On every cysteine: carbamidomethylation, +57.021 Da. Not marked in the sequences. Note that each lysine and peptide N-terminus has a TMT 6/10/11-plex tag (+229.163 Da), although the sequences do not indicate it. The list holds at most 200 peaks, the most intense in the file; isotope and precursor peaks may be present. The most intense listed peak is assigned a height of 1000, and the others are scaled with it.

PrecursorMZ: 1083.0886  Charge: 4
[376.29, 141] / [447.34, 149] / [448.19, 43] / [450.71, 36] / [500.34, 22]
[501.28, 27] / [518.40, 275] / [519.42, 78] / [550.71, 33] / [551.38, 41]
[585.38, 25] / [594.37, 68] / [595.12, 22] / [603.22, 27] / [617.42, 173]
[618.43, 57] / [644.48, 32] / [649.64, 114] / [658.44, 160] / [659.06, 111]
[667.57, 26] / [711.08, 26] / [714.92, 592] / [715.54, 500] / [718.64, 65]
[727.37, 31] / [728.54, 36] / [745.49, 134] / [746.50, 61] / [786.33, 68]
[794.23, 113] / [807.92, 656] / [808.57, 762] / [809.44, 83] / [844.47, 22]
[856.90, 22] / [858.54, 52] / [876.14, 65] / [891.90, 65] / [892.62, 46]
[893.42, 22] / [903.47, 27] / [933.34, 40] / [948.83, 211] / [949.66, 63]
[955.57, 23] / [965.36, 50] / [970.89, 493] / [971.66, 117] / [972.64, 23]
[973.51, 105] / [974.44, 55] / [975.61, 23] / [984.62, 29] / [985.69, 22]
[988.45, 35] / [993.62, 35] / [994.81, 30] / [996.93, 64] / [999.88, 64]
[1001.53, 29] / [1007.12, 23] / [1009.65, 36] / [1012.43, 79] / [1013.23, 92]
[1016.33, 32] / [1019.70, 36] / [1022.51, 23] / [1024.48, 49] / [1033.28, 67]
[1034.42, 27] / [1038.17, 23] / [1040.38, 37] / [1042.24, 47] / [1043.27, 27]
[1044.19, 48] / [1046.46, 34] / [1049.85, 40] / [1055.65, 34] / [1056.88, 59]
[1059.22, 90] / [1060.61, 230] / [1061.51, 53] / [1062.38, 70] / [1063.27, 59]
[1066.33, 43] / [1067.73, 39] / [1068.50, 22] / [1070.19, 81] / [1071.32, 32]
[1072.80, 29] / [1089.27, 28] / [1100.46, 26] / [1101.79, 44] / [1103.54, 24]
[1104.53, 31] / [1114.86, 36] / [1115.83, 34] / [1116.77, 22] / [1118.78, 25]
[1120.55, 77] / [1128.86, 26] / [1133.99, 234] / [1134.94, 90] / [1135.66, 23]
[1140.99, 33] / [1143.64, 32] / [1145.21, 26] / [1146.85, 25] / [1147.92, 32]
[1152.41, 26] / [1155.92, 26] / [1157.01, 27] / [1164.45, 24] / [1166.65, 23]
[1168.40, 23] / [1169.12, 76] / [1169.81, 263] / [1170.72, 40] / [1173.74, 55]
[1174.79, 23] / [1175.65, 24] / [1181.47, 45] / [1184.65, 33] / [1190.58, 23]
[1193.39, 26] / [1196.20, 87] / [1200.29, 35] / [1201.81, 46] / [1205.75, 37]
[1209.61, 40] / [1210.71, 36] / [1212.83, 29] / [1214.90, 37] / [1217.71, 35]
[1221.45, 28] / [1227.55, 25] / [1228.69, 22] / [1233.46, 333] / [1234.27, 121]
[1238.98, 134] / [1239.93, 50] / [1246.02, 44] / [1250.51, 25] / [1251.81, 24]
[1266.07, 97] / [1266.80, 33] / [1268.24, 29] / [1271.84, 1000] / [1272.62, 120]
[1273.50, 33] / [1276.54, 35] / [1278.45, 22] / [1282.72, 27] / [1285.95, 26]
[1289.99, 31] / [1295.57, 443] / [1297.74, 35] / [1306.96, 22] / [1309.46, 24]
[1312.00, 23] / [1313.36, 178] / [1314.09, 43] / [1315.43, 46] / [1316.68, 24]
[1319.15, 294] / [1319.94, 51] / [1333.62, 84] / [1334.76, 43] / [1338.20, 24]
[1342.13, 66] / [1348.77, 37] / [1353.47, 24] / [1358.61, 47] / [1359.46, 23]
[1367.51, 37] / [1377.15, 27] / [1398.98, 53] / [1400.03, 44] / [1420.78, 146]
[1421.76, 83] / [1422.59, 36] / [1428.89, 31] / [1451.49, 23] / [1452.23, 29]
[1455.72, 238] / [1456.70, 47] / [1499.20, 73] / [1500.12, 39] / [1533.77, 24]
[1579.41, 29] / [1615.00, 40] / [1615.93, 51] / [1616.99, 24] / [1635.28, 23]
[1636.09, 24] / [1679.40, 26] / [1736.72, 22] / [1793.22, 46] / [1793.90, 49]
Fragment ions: {"376.29": "y1", "447.34": "y2", "448.19": "y2 M+1", "518.40": "y3", "519.42": "y3 M+1", "617.42": "y4", "618.43": "y4 M+1", "658.44": "b8++", "714.92": "b9++", "745.49": "y5", "746.50": "y5 M+1", "807.92": "b10++", "858.54": "y6", "948.83": "b13++", "973.51": "y7", "974.44": "y7 M+1", "1060.61": "y8", "1061.51": "y8 M+1", "1133.99": "b16++", "1173.74": "y9", "1174.79": "y9 M+1", "1233.46": "b18++", "1313.36": "b19++", "1333.62": "y10", "1334.76": "y10 M+1", "1420.78": "y11", "1421.76": "y11 M+1", "1428.89": "b9", "1455.72": "b22++", "1533.77": "y12", "1615.00": "b10"}
Proposed peptide: KLAETVSQLWPALQELAQCGNLSCLSDLQVAAK
Certainty: 0.99
Modified residues: only the fixed ones | Calculated monoisotopic mass: 4328.3481 Da | Precursor mass error: -5.3 ppm | Matched intensity: 31% | Backbone bonds with an ion: 19 of 32 | From protein: Formimidoyltransferase-cyclodeaminase (Ftcd, O88618) | Species: Rattus norvegicus

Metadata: Taxon: Rattus norvegicus. Conditions of this sample: strain: Han Wistar (RjHan:WI); time: 12 weeks on diet; diet: CDAA and CSAA animals mixed in one TMT plex. The protein sample was treated with trypsin for digestion. Instrument: Orbitrap Fusion Lumos, CID. Fragment masses are of low resolution, good to about 0.5 m/z.